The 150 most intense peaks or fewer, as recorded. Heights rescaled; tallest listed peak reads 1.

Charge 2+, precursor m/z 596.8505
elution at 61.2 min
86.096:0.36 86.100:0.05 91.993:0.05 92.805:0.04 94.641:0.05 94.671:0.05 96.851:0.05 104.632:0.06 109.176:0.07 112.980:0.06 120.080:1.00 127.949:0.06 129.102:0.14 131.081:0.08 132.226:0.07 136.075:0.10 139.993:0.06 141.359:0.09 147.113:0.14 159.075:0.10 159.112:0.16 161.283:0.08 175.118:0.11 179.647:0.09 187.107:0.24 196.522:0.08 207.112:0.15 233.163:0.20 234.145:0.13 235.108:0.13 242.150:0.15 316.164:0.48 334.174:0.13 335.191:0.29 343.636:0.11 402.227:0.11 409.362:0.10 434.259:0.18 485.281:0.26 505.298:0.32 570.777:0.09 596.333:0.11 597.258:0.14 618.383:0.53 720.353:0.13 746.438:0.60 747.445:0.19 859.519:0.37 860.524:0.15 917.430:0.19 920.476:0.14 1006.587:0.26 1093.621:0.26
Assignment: VSFLQLAVTSK
How sure: very high, 99%
Modifications: none
Formula: C55H93N13O16
Monoisotopic mass: 1191.6863 Da
Intensity explained: 68%
Cleavages seen: 10 of 10
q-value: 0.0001
Order not shown by the fragments: none
Fragment matches: imm L/I (86.10), imm F (120.08), y1-H2O (129.10), y1 (147.11), a2 (159.11), b2 (187.11), SF-CO internal (207.11), y2 (234.15), SF internal (235.11), LQ internal (242.15), b3-H2O (316.16), b3 (334.17), y3 (335.19), y4 (434.26), y5 (505.30), y6 (618.38), y7 (746.44), y7 M+1 (747.45), y8 (859.52), y8 M+1 (860.52), y9 (1006.59), y10 (1093.62)

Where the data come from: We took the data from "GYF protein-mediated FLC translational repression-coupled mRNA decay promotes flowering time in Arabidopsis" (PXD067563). Sample source (organism): Arabidopsis thaliana. Conditions of this sample: material: seedlings; time: 1 week old; genotype: wild type; treatment: GFP-Trap pull-down; extract: GFP-Trap immunoprecipitate, on-bead digest. Proteolysis was carried out with trypsin. Peptides were fragmented with HCD and the spectra were recorded on Orbitrap Eclipse.